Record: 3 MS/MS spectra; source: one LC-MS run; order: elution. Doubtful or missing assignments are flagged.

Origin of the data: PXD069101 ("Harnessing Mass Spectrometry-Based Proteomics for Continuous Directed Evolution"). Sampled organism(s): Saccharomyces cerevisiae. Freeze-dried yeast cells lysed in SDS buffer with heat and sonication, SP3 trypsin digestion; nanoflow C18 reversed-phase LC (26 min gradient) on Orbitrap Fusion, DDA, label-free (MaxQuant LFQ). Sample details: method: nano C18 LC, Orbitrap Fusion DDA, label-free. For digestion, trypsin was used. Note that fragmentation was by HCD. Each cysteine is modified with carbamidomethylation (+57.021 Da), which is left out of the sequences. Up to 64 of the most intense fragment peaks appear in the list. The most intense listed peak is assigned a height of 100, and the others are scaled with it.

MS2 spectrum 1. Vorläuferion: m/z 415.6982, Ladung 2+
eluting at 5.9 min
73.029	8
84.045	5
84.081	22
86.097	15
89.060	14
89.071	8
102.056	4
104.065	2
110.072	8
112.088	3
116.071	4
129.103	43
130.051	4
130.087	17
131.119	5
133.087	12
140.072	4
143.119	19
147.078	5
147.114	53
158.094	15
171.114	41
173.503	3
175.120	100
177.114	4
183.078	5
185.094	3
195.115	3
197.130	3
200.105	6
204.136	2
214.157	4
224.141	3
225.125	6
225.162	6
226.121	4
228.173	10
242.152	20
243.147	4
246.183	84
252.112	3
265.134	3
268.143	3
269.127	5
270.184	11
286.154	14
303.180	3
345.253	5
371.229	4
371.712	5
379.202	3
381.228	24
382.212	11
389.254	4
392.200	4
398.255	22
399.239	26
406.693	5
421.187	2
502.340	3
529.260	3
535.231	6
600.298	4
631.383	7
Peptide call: ETAHNMK
Probability correct: 70%
Fragment matches:
mz,ion
147.114,y1
392.200,y3
529.260,y4
265.134,y4^2
600.298,y5
129.103,y1-H2O
130.087,y1-NH3
421.187,b4-H2O
535.231,b5-H2O
102.056,a1
406.693,p-H2O^2
84.045,Imm-E-H2O
84.081,Imm-K-NH3
110.072,Imm-H

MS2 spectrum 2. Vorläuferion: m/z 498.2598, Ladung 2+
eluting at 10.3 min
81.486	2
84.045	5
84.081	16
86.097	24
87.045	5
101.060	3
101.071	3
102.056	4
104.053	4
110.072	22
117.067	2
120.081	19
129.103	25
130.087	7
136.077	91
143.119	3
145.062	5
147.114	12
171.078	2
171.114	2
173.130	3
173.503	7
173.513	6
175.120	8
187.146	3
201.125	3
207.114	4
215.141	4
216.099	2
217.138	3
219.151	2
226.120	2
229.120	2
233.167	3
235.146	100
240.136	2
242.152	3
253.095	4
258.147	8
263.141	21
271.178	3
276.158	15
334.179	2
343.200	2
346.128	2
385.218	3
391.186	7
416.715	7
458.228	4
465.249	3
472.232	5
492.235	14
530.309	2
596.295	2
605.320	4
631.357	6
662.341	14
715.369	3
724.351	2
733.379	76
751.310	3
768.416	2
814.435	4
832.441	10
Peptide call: YVAGITDEK
Probability correct: 99%
Fragment matches:
mz,ion
147.114,y1
276.158,y2
391.186,y3
492.235,y4
605.320,y5
662.341,y6
733.379,y7
832.441,y8
263.141,b2
334.179,b3
129.103,y1-H2O
130.087,y1-NH3
258.147,y2-H2O
715.369,y7-H2O
814.435,y8-H2O
235.146,a2
143.119,int. VA-CO
171.114,int. VA
187.146,int. IT-CO
215.141,int. IT
242.152,int. AGI
343.200,int. AGIT
346.128,int. TDE
84.045,Imm-E-H2O
84.081,Imm-K-NH3
86.097,Imm-L/I
102.056,Imm-E
136.077,Imm-Y

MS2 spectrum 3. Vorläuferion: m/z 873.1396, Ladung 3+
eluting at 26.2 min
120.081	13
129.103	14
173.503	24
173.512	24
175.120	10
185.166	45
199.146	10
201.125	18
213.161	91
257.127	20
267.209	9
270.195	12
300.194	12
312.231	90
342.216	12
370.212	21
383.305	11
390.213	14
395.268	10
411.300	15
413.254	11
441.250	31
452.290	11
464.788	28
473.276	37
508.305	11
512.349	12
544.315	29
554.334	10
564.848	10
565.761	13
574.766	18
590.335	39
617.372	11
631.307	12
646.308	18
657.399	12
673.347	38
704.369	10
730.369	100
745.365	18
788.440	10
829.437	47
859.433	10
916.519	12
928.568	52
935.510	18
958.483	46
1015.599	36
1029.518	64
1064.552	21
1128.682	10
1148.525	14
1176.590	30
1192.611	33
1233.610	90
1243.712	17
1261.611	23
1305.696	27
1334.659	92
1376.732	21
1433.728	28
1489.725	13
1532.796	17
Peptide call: LRPCNFASDSLLDLSPIKPQFAK
Probability correct: 90%
Fragment matches:
mz,ion
590.335,y5
928.568,y8
464.788,y8^2
1015.599,y9
508.305,y9^2
1128.682,y10
564.848,y10^2
1243.712,y11
270.195,b2
859.433,b7
1148.525,b10
574.766,b10^2
1261.611,b11
631.307,b11^2
1489.725,b13
745.365,b13^2
129.103,y1-H2O
201.125,y2-NH3
175.120,b3-H2O^2
565.761,b10-H2O^2
1233.610,a11
120.081,Imm-F